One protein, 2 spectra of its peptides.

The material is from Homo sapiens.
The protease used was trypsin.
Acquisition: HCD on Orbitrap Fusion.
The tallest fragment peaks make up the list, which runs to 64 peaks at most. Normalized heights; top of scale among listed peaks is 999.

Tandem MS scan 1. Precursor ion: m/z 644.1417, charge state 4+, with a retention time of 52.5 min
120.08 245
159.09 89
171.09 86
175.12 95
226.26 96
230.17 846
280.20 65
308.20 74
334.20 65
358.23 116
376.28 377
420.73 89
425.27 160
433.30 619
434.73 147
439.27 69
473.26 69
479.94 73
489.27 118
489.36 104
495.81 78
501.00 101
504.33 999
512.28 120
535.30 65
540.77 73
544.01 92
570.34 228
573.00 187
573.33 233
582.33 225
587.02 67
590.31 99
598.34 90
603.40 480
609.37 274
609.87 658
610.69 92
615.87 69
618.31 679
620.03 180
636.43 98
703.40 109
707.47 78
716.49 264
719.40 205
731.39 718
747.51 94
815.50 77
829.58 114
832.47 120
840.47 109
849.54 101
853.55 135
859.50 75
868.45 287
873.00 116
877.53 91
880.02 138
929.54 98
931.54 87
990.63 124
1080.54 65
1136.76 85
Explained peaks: 230.17: cleaved tag; 308.20: internal PPI; 358.23: b1; 376.28: y1; 433.30: y2; 434.73: b5++; 479.94: b8+++; 489.27: b2; 504.33: y3; 512.28: b9+++; 540.77: b7++; 570.34: internal PDK[TMT6plex]; 582.33: b11+++; 590.31: a3; 603.40: y4; 618.31: b3; 620.03: b12+++; 703.40: a4; 716.49: y5; 719.40: b8++; 731.39: b4; 747.51: y10++; 829.58: y6; 853.55: y12++; 868.45: b5; 873.00: b11++; 877.53: internal PDK[TMT6plex]PPI; 929.54: b12++; 1080.54: b7; 1136.76: y9
Best candidate: [TMT6plex]-QMELHPDK[TMT6plex]PPILLVAGK[TMT6plex] (prob. 0.99)

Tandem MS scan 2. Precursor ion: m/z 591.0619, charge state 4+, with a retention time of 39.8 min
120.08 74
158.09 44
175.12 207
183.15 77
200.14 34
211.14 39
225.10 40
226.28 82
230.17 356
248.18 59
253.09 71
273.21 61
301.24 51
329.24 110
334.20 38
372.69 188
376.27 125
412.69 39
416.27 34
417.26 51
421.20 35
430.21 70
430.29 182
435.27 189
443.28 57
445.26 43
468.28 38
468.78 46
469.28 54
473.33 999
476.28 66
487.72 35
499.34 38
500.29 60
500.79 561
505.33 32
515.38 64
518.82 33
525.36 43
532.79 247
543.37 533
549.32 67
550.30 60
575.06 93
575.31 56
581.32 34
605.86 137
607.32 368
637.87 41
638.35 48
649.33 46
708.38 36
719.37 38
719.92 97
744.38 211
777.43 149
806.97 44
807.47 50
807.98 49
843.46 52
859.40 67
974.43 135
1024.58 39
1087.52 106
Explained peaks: 120.08: imm(F); 158.09: y1-NH3; 175.12: y1; 230.17: cleaved tag; 273.21: a1; 372.69: y6++; 417.26: a3; 421.20: y7-H2O++; 430.21: y7++; 435.27: y3; 445.26: b3; 487.72: y8++; 532.79: b6++; 550.30: y4; 575.06: precursor-CH4SO++++; 575.31: precursor-CH4SO++++ iso1; 581.32: b7++; 607.32: y5; 637.87: b8++; 649.33: y11++; 744.38: y6; 859.40: y7; 974.43: y8; 1087.52: y9
Best candidate: [TMT6plex]-AGSM[Oxidation]K[TMT6plex]DPLLDDHGDFIR (prob. 0.99)

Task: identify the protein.
Unconventional myosin-VI (MYO6, Q9UM54).

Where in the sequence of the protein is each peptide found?
AGSMKDPLLDDHGDFIR (303-319), QMELHPDKPPILLVAGK (1214-1230).

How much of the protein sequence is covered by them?
The protein has 1294 residues and they cover 34 of them (3%).